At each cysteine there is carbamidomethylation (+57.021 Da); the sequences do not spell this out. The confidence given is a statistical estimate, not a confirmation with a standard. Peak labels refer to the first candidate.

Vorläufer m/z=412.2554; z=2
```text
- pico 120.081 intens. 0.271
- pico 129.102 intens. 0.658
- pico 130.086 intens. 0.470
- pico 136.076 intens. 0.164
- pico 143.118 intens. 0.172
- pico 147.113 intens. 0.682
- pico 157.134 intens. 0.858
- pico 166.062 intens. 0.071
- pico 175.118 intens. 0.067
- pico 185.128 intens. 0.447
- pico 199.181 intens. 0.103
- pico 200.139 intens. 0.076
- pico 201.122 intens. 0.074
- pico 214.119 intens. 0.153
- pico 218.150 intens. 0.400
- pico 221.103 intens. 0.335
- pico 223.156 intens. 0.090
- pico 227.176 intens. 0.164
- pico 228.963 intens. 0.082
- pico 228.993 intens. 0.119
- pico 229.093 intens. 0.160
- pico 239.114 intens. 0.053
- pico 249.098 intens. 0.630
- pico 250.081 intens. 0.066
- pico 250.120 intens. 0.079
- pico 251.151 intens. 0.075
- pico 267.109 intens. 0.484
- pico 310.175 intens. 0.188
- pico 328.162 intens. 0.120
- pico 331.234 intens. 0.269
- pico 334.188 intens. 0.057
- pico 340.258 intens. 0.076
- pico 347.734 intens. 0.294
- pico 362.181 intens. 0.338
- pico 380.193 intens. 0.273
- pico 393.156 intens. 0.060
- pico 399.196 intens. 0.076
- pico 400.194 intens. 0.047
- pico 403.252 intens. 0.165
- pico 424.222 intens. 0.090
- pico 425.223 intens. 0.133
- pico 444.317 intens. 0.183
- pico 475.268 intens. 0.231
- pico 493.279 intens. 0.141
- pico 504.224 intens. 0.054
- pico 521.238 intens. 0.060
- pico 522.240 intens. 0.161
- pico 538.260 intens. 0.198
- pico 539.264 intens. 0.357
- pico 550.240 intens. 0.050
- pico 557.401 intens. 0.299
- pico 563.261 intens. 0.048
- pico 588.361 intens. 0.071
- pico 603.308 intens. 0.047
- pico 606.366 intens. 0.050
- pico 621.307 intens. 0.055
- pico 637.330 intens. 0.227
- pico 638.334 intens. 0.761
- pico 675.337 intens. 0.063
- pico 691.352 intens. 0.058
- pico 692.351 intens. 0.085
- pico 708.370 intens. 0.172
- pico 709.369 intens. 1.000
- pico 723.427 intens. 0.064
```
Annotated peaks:
y1 +K	147.11
y2 +A	218.15
y3 +L	331.23
y4 +I	444.32
y5 +I	557.40
y6++ +H	347.73
b2 +EH	267.11
b3 +I	380.19
b4 +I	493.28
b5 +L	606.37
y1-H2O	129.10
y1-NH3	130.09
y2-H2O	200.14
y2-NH3	201.12
b2-H2O	249.10
b3-H2O	362.18
b4-H2O	475.27
a2	239.11
precursor-H2O++	403.25
IIL internal	340.26
Putative IDs: {"EHIILAK": "99%"}
Modified residues: none
Explained intensity: 43%
Cleavages seen: 6 of 6
Neutral mass: 822.496 Da
Residues whose order the peaks leave open: none

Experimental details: The sample: organism: Metallosphaera javensis and Candidatus Micrarchaeota ARM-1; material: whole cells; treatment: co-culture with symbiont ARM-1. Protein digestion was performed with trypsin. Instrument = Orbitrap Exploris 480; fragmentation = HCD.